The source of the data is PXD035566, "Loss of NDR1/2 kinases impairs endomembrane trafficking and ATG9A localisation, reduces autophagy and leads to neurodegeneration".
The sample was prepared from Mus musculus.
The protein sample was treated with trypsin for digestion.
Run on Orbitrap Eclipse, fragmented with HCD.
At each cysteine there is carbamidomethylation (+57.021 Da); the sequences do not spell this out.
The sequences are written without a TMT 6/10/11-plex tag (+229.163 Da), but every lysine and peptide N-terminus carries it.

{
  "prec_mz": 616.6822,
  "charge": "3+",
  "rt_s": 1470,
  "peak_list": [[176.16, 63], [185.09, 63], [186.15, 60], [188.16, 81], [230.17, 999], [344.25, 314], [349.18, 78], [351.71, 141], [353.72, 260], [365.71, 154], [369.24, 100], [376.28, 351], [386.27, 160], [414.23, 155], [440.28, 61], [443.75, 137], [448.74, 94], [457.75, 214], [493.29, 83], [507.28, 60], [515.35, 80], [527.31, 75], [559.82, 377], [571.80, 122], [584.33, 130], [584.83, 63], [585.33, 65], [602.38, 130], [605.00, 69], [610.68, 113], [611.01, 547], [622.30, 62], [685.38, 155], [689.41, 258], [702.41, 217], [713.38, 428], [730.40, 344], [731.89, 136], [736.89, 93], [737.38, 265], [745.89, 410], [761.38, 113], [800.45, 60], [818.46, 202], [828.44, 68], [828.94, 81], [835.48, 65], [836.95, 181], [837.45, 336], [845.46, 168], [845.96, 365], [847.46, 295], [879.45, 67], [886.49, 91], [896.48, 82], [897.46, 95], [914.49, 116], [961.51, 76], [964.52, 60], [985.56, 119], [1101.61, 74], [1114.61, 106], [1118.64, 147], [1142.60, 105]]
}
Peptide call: RASGEPSVESSRK
Estimated probability: 99%
Chemical formula: C71[13C]8H136N22[15N]2O26 | Monoisotopic mass: 1847.0267 Da | Precursor error: -1.0 ppm | Organism: Mus musculus | Neutral mass: 1847.025 Da
Matched peaks: 376.28: y1; 353.72: y4++; 835.48: y5; 1118.64: y8; 559.82: y8++; 731.89: y12++; 386.27: b1; 730.40: b5; 365.71: b5++; 414.23: b6++; 914.49: b7; 457.75: b7++; 507.28: b8++; 1142.60: b9; 571.80: b9++; 736.89: b12++; 515.35: y2-NH3; 602.38: y3-NH3; 689.41: y4-NH3; 818.46: y5-NH3; 1101.61: y8-NH3; 440.28: b2-NH3; 527.31: b3-NH3; 584.33: b4-NH3; 713.38: b5-NH3; 896.48: b7-H2O; 897.46: b7-NH3; 448.74: b7-H2O++; 702.41: a5; 886.49: a7; 1114.61: a9; 610.68: p-H2O+++; 611.01: p-NH3+++; 185.09: int(PS); 230.17: whole tag